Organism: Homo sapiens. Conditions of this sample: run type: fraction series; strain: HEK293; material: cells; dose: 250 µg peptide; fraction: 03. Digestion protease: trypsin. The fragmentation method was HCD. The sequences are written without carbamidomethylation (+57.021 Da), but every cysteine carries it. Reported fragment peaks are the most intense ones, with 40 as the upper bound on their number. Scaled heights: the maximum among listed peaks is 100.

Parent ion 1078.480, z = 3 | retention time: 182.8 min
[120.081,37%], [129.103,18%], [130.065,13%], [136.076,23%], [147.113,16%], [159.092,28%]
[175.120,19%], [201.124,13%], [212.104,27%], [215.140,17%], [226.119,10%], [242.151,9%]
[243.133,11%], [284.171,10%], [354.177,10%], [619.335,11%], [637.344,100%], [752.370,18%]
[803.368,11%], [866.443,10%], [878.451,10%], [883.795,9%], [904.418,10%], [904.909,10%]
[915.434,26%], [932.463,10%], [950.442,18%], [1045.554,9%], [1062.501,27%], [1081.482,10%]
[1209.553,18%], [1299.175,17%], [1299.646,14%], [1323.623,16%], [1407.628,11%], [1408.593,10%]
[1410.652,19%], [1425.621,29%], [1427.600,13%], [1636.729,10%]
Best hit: ELFEFHFMQTDPNWSNFFYDPQQHK picked at isotope +1, 90%
PTMs: none; Elemental formula: C152H198N36O42S; Monoisotopic mass: 3231.4185 Da; Protein match: Atypical kinase COQ8A, mitochondrial (COQ8A, Q8NI60); Position in protein: 478-502; Precursor neutral mass: 3232.418 Da (M+1 peak)
Identified fragments:
* 120.081 = imm. F
* 129.103 = y1-H2O
* 136.076 = imm. Y
* 147.113 = y1
* 159.092 = imm. W
* 212.104 = internal PN
* 215.140 = a2
* 226.119 = internal PQ
* 243.133 = b2
* 284.171 = y2
* 354.177 = internal PQQ
* 637.344 = y5
* 752.370 = y6
* 803.368 = b6
* 904.418 = y14^2
* 915.434 = y7
* 950.442 = b7
* 1062.501 = y8
* 1081.482 = b8
* 1209.553 = b9
* 1323.623 = y10
* 1407.628 = b11-H2O
* 1408.593 = b11-NH3
* 1410.652 = y11
* 1425.621 = b11
* 1636.729 = b13